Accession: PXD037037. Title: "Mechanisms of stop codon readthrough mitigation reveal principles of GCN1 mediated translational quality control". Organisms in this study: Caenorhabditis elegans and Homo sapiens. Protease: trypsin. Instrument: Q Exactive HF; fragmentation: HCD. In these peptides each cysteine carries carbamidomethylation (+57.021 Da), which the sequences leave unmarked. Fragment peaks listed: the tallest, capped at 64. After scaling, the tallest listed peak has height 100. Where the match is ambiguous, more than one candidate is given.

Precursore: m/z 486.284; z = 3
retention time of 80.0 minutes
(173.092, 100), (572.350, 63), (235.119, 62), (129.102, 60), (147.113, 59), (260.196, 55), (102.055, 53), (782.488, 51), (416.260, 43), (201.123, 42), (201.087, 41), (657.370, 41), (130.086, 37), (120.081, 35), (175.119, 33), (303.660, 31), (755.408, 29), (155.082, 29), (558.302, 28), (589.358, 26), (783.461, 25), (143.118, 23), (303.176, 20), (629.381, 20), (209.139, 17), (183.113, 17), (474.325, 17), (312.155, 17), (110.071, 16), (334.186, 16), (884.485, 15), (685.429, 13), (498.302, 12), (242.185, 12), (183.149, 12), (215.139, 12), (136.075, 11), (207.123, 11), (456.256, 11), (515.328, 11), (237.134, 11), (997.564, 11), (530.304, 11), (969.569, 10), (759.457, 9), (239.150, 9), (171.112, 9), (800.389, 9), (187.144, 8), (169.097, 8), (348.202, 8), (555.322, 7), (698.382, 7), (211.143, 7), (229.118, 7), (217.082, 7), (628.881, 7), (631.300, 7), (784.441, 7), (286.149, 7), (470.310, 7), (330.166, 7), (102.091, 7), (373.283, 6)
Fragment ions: 147.11 = y1 +K, 260.20 = y2 +L, 373.28 = y3 +I, 187.14 = y3(2+), 474.33 = y4 +T, 589.36 = y5 +D, 759.46 = y7 +GI, 628.88 = y11(2+), 201.09 = b2 +AE, 456.26 = b4 +VR, 698.38 = b6 +LE, 755.41 = b7 +G, 129.10 = y1-18, 130.09 = y1-17, 242.19 = y2-18, 173.09 = a2, 312.16 = internal-IDT-18, 330.17 = internal-IDT, 498.30 = internal-EVRL, 102.06 = Imm-E
Hits: {"AEVRLEGIDTILK": 0.99}
Theoretical neutral mass: 1455.8297 Da
Matched intensity: 40%
Cleavages seen: 9 of 12
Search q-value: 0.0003
Order not shown by the fragments: A1-E2, V3-R4, L5-E6
Likely interfering peptide: EVLPHVPLGVIQR (3+, m/z 486.29): 175.12 = y1, 229.12 = b2, 303.18 = y2, 416.26 = y3, 515.33 = y4, 572.35 = y5, 782.49 = y7